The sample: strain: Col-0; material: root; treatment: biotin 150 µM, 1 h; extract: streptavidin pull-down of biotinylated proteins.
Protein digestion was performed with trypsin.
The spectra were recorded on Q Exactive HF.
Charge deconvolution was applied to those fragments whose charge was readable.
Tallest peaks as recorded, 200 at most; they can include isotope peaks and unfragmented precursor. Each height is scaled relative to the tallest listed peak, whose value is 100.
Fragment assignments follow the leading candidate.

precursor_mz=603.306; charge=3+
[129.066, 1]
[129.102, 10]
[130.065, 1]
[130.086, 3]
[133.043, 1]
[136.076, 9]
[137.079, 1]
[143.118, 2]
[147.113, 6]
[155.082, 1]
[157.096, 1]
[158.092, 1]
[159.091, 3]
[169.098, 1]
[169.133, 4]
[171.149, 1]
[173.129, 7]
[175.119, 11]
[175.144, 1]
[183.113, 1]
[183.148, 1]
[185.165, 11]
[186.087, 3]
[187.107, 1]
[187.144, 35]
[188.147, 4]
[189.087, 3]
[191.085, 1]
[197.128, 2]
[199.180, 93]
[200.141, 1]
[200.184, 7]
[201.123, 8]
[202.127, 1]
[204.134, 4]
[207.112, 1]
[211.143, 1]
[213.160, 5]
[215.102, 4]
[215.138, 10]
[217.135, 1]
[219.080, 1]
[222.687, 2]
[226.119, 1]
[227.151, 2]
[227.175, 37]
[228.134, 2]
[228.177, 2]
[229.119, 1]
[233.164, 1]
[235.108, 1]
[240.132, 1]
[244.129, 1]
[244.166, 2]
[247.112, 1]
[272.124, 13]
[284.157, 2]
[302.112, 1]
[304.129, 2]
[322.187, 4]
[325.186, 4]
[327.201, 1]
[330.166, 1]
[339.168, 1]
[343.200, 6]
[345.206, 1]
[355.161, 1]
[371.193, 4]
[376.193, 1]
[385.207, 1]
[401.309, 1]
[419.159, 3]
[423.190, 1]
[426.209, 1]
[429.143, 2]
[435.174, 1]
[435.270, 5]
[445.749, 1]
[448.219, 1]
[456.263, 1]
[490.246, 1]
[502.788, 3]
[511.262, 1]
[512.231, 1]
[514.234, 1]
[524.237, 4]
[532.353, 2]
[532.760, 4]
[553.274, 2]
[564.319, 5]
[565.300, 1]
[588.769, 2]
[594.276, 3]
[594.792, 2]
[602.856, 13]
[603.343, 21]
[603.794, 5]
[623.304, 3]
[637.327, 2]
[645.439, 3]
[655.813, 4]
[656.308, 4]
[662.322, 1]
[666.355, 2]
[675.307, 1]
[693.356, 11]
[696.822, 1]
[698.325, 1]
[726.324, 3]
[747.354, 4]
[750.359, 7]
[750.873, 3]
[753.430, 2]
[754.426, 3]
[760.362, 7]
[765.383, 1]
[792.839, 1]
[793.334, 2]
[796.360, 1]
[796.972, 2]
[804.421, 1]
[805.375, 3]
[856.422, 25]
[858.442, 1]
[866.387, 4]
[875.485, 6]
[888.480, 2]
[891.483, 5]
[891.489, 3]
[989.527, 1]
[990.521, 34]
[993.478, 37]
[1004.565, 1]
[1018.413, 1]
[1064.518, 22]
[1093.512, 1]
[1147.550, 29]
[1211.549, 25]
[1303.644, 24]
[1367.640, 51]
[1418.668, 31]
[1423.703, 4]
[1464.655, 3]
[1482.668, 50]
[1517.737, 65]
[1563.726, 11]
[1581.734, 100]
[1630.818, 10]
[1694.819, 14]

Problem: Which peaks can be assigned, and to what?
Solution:
internal GV-CO 129.102
Imm-Y 136.076
Imm-Y+i 137.079
internal GV 157.096
y1-NH3 158.092
y1 175.119
internal IV-CO 185.165
internal VD-CO 187.107
internal M(+15.99)A-CO 191.085
a2 199.180
a2+i 200.184
internal IV 213.160
internal VD 215.102
internal M(+15.99)A 219.080
b2 227.175
b2+i 228.177
internal VM(+15.99) 247.112
internal VDG 272.124
y2 322.187
internal VDGV 371.193
internal IVDG 385.207
internal DGVM(+15.99) 419.159
y3 435.270
y8(2+) 532.760
y4 564.319
y10(2+) 655.813
y5 693.356
y6 856.422
y7 993.478
y8 1064.518
y9-CH4SO 1147.550
y9 1211.549
y11-CH4SO 1303.644
y11 1367.640
y12-CH4SO 1418.668
y12-H2O 1464.655
y12 1482.668
y13-CH4SO 1517.737
y13-H2O 1563.726
y13 1581.734
y14-CH4SO 1630.818
y14 1694.819

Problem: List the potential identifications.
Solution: {"IIVDGVM(+15.99)AHYEELFR": 0.99}

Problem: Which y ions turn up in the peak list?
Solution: y1, y2, y3, y4, y5, y6, y7, y8, y9, y10, y11, y12, y13 and y14.

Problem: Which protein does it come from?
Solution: Transcription factor TGA2 (TGA2, P43273), residues 147 to 161; the same sequence is also encoded elsewhere (other genes: 2).

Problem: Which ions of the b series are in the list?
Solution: b2.